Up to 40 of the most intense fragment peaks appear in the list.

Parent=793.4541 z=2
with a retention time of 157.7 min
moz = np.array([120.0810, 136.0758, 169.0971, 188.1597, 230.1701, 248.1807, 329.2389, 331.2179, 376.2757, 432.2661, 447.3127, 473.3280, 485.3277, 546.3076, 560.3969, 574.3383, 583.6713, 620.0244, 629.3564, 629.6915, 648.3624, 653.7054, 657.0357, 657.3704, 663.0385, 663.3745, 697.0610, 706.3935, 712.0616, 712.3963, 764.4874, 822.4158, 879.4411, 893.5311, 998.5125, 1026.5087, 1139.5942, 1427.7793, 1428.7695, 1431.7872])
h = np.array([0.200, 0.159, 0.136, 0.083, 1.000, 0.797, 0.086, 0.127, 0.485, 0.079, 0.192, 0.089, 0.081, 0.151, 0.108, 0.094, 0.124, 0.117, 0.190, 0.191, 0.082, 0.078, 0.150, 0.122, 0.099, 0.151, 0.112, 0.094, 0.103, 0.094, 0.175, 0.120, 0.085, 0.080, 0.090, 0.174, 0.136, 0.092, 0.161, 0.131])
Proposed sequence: [TMT6plex]-TTNFEGFLAK[TMT6plex]
P(correct): 99%
Modified residues: a TMT 6/10/11-plex tag on the N-terminus and a TMT 6/10/11-plex tag on K10 | Elemental formula: C68[13C]8H118N14[15N]2O20 | Mass error: +1.2 ppm | Matched intensity: 47% | Protein match: Vacuolar protein sorting-associated protein 53 homolog (VPS53, Q5VIR6) | Location: 351-360 | Precursor neutral mass: 1584.894 Da | Stretches of unproven order: none
Peaks accounted for: imm. F (120.0810) | tag ion (230.1701) | b1 (331.2179) | y1 (376.2757) | b2 (432.2661) | y2 (447.3127) | b3 (546.3076) | y3 (560.3969) | y5 (764.4874) | b5 (822.4158) | b6 (879.4411) | y6 (893.5311) | a7 (998.5125) | b7 (1026.5087) | b8 (1139.5942)

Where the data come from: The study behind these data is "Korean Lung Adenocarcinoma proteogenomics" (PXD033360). This one is from Homo sapiens. The digesting enzyme was trypsin. The peptide ions were fragmented by HCD; the mass spectrometer was Q Exactive.